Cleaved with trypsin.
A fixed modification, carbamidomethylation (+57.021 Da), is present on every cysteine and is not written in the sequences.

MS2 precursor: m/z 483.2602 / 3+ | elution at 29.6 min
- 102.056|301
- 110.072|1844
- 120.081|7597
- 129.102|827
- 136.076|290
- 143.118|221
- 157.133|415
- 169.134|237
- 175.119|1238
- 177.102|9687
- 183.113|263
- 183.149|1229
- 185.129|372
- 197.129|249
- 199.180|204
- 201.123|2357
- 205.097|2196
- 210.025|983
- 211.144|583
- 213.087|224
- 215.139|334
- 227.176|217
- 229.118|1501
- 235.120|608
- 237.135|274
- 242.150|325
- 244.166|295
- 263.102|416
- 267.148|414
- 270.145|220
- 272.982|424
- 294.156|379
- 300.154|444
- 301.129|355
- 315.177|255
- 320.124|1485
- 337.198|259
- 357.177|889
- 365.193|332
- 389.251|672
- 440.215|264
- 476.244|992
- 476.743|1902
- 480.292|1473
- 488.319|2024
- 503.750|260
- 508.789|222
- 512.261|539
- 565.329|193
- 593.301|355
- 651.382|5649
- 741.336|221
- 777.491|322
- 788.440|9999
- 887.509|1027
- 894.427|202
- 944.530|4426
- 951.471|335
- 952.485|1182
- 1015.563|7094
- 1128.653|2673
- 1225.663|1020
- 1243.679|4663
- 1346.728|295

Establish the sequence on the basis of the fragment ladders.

The precursor's neutral mass is 1446.759 Da, given m/z 483.2602 and charge 3+.

From a start of water plus a proton (19.018), the y ions read from the C-terminal end:
y1 175.119: +156.101 = R
y3 389.251: +214.132 = maybe L/I + T; order not shown
y4 488.319: +99.068 = V
y5 651.382: +163.063 = Y
y6 788.440: +137.058 = H
y7 887.509: +99.069 = V
y8 944.530: +57.021 = G
y9 1015.563: +71.033 = A
y10 1128.653: +113.090 = L/I
y11 1243.679: +115.026 = D
The gap from the last y ion to the whole peptide (MH+) is 204.09, which corresponds to maybe F + G; order not shown

b series, N-terminal residue first, counted from a proton (1.007):
b2 205.097: +204.090 = maybe F + G; order not shown
b3 320.124: +115.027 = D

The steps fix <204.090>DLAGVHYV<214.132>R, where a mass stands for residues that they leave open. I and L are not distinguished.

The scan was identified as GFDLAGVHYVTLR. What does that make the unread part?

GF accounts for the 204.090 gap (calc. 204.090).
TL accounts for the 214.132 gap (calc. 214.132).
The peptide's calculated mass is 1446.762 Da.

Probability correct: 99%
What each peak is: [(788.440, "y(6)"), (177.102, "a(2)"), (120.081, "immonium F"), (1015.563, "y(9)"), (651.382, "y(5)"), (1243.679, "y(11)"), (944.530, "y(8)"), (1128.653, "y(10)"), (201.123, "internal VT"), (205.097, "b(2)"), (488.319, "y(4)"), (110.072, "immonium H"), (229.118, "internal DL"), (320.124, "b(3)"), (175.119, "y(1)"), (887.509, "y(7)"), (1225.663, "y(11)-H2O"), (357.177, "internal DLAG"), (389.251, "y(3)"), (300.154, "internal DLA"), (263.102, "internal FD"), (157.133, "internal LA-CO"), (294.156, "internal GVH"), (185.129, "internal LA"), (301.129, "internal HY"), (215.139, "internal TL"), (365.193, "internal AGVH"), (242.150, "internal LAG"), (136.076, "immonium Y"), (237.135, "internal VH"), (183.113, "internal VT-H2O"), (197.129, "internal TL-H2O")]